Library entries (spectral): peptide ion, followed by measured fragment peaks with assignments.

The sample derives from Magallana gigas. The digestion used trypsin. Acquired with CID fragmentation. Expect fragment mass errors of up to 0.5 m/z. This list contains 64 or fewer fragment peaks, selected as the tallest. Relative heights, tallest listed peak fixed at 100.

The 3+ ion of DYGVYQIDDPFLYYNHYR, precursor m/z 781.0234
[251.1,5];
[279.2,3] [b2];
[336.1,8] [b3];
[407.2,5];
[435.2,7] [b4];
[537.2,3];
[559.2,3];
[576.3,7];
[577.2,4];
[578.4,2];
[598.2,3] [b5];
[636.8,8] [y9^2];
[650.5,5];
[651.4,3];
[688.6,4];
[689.7,2];
[694.4,3] [y10^2];
[726.4,3] [b6];
[742.8,2];
[745.7,6];
[746.5,5];
[749.4,3];
[750.6,2];
[752.1,15] [y11^2 or y5];
[752.8,3];
[753.5,2];
[763.1,1];
[765.9,1];
[768.9,5];
[769.7,4];
[808.7,12] [y12^2];
[809.5,3];
[815.3,2];
[816.3,2];
[836.2,3];
[837.0,10];
[839.4,4] [b7];
[845.8,2];
[850.5,6];
[851.5,7];
[852.6,2];
[864.0,7];
[864.9,3];
[872.6,19] [y13^2];
[873.5,5];
[874.5,2];
[882.7,7];
[883.5,8];
[902.3,4];
[902.9,4];
[914.4,2];
[915.4,2];
[954.1,100] [y14^2 or b8];
[955.0,32];
[984.7,2];
[988.6,2];
[1004.2,4];
[1005.2,2];
[1032.2,22] [y16^2];
[1032.9,7];
[1033.5,2];
[1048.6,2];
[1097.3,4];
[1098.2,5]
Probability correct: 99%

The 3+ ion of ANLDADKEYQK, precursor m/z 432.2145
[169.0,3] [b2-NH3];
[186.0,8] [b2];
[254.1,1];
[299.2,2] [b3];
[325.2,2];
[348.4,4] [y5^2];
[368.1,1];
[370.9,2];
[387.5,1];
[397.2,13] [b4-NH3 or y6-NH3^2];
[398.2,2];
[399.4,1];
[400.5,1];
[401.4,1];
[403.2,2];
[405.9,6] [y6^2];
[406.8,2];
[409.0,2];
[410.8,1];
[411.6,2];
[413.7,3];
[414.4,5];
[415.2,3];
[416.4,1];
[417.4,2];
[420.0,2];
[420.8,18];
[423.0,14];
[423.8,3];
[425.6,8];
[426.3,6];
[438.3,2];
[441.3,37] [y7^2];
[442.1,2];
[464.6,1];
[468.3,1];
[484.9,1];
[487.4,1];
[492.4,1];
[498.8,29] [y8^2];
[499.7,2];
[513.9,2];
[522.3,5];
[523.3,2];
[526.0,1];
[530.5,1];
[546.2,1];
[555.4,100] [y9^2];
[556.3,7];
[557.3,1];
[562.0,1];
[566.3,2];
[567.2,2] [y4];
[568.3,2];
[573.6,1];
[583.2,1];
[590.2,1];
[594.9,4];
[603.9,20];
[604.8,2];
[612.5,22] [y10^2];
[613.3,2];
[617.6,2];
[618.4,2]
Probability correct: 99%